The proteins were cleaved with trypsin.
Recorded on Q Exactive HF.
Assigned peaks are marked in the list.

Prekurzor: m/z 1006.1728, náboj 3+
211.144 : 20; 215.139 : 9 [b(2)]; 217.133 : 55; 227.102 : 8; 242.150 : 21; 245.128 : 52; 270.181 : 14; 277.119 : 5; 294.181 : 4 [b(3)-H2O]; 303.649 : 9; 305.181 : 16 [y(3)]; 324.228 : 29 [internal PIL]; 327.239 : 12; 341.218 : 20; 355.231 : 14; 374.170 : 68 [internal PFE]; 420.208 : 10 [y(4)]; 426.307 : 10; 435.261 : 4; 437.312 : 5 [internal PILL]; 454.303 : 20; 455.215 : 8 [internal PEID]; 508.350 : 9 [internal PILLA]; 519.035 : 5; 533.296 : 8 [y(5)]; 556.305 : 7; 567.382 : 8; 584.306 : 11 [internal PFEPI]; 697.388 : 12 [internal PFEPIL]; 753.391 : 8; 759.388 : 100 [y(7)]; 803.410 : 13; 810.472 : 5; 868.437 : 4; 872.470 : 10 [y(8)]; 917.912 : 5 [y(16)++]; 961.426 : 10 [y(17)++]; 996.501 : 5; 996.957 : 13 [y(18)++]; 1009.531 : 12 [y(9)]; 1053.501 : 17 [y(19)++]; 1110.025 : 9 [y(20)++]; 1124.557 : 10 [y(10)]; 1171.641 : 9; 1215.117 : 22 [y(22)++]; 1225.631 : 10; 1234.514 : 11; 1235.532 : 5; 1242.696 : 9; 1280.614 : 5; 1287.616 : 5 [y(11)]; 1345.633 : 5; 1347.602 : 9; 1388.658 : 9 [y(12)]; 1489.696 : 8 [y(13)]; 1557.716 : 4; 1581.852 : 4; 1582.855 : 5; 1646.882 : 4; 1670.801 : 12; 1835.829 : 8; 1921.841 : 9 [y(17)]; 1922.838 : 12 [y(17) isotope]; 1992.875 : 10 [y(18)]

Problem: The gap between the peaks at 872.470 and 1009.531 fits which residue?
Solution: The spacing of 137.061 matches histidine (H), whose residue mass is 137.059.

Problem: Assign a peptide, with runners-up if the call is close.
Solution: {"TIPFEPILLASSEETTYDHIPEIDSAK": "99%"}

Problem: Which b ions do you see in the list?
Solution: b2.

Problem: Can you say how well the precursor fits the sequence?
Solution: Error 0.0 ppm vs. calculated m/z 1006.1728.